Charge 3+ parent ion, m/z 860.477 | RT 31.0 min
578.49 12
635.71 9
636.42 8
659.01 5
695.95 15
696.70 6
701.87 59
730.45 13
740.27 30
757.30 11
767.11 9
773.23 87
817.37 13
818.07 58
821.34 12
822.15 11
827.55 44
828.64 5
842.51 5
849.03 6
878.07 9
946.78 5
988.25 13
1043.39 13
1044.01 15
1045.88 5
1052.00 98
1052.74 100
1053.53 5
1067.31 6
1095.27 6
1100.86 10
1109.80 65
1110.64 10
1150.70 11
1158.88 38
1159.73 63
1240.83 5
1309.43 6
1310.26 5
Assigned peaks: 578.49: y10++, 635.71: y11++, 701.87: y18+++, 730.45: y6+, 740.27: y19+++, 757.30: y13++, 773.23: y20+++, 821.34: y14++, 827.55: y21+++, 878.07: y15++, 946.78: y16++, 1052.00: y18++, 1067.31: b9+, 1100.86: y19-H2O++, 1109.80: y19++, 1158.88: y20++, 1240.83: y21++, 1309.43: b11+, 1310.26: b11+ isotope
Candidate: VYVDPNHIELEDRVVAINRVTK
Reliability: 0.99
Calculated monoisotopic mass: 2578.3867 Da
Cleavages seen: 11 of 21
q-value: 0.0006
Protein match: Small ribosomal subunit protein uS5 (rpsE, A0A2T5IP79)
Organism: Trichococcus patagoniensis
Observed mass: 2578.409 Da
Order not fixed by the main ion series: P5-N6, L10-E11, R13-A16, I17-K22

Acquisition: In terms of species, the sample is from Trichococcus patagoniensis. Recorded for this sample: strain: DSM 18806T; material: cells; treatment: growth at 0 °C; extract: French press lysate, in-gel tryptic digest; fraction: gel slice d. Digestion: trypsin. Recorded with CID fragmentation (instrument: LTQ Orbitrap). Fragment masses are of low resolution, good to about 0.5 m/z.